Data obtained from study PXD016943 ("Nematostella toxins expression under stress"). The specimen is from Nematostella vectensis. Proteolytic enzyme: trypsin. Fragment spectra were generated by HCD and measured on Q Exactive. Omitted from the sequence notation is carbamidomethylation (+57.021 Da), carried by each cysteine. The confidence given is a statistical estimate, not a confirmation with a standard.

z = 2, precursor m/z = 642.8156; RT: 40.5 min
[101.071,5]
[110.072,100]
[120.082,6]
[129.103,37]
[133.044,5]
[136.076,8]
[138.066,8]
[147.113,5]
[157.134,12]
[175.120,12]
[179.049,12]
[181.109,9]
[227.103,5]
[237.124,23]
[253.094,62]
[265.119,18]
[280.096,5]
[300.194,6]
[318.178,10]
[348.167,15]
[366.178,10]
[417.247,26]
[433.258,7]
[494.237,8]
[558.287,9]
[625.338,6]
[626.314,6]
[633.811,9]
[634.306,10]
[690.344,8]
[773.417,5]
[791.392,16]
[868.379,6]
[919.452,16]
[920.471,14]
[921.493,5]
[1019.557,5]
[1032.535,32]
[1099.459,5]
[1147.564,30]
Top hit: HDLQTSADLER
Confidence in the match: 99%
Modified residues: none
Chemical formula: C52H85N17O21
Mass error: +4.7 ppm
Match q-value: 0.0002
From protein: Nascent polypeptide-associated complex subunit alpha-like UBA domain-containing protein (NEMVEDRAFT_v1g89885, A7RQK2)
Measured neutral mass: 1283.617 Da
Residues whose order the peaks leave open: S6-D8, L9-E10
Ions assigned:
101.071  immonium Q
110.072  immonium H
175.120  y1
253.094  b2
348.167  b3-H2O
366.178  b3
417.247  y3
494.237  b4
633.811  precursor-H2O(2+)
634.306  precursor-NH3(2+)
690.344  y6
791.392  y7
868.379  b8
919.452  y8
1032.535  y9
1147.564  y10